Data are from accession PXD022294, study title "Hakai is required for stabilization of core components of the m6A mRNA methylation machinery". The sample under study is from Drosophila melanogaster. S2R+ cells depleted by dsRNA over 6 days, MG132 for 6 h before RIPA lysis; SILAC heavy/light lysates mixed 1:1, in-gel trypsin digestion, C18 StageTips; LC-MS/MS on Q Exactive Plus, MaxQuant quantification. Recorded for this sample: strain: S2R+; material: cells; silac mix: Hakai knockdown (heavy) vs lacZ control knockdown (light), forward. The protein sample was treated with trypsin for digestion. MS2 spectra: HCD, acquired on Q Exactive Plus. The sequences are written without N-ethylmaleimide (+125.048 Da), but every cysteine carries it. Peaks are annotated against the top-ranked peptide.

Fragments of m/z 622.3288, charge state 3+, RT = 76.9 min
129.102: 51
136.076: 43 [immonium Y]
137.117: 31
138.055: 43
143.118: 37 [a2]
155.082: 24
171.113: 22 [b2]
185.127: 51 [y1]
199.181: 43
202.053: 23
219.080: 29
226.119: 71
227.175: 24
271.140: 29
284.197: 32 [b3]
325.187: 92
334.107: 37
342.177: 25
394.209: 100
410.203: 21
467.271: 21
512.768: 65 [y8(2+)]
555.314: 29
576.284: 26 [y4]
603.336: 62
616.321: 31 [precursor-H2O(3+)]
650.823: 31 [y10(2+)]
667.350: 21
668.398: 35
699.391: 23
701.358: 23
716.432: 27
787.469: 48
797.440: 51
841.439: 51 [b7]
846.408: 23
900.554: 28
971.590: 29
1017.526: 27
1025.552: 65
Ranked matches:
- GLIR[Label:13C(6)15N(4)]DFENPAR[Label:13C(6)15N(4)]PMYR[Label:13C(6)15N(4)] - more likely than not, 70%
Measured neutral mass: 1863.965 Da